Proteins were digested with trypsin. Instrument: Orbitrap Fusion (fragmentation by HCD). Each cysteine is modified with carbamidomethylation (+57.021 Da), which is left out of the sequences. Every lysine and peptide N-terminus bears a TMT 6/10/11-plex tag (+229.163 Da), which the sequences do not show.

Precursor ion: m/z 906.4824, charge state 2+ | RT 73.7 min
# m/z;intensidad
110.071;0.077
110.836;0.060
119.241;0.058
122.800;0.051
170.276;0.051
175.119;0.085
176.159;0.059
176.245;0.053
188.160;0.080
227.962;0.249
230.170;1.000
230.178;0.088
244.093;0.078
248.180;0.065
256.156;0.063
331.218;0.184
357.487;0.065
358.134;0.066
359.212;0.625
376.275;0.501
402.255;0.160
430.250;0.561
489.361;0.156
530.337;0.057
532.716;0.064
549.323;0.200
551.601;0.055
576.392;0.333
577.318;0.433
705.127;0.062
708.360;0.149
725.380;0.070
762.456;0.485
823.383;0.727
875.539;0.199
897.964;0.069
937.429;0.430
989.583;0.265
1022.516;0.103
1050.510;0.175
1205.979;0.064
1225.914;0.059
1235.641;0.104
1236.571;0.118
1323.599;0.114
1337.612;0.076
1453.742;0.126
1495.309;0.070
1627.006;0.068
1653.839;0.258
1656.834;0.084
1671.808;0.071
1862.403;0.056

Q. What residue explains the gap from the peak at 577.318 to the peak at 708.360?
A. The spacing of 131.042 matches methionine (M), whose residue mass is 131.040.

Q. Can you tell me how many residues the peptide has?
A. Residues: 12.

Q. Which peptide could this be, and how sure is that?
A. EAFMDNIGESLK (prob. 99%)

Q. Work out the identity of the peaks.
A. [(376.275, "y1"), (489.361, "y2"), (576.392, "y3"), (762.456, "y5"), (875.539, "y6"), (989.583, "y7"), (1235.641, "y9"), (1453.742, "y11"), (359.212, "b1"), (430.250, "b2"), (577.318, "b3"), (708.360, "b4"), (823.383, "b5"), (937.429, "b6"), (1050.510, "b7"), (1236.571, "b9"), (1323.599, "b10"), (331.218, "a1"), (402.255, "a2"), (549.323, "a3"), (1022.516, "a7"), (897.964, "prec-NH3^2"), (230.170, "whole tag")]

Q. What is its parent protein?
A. Nucleosomal histone kinase 1 (ball, Q7KRY6), residues 281 to 292.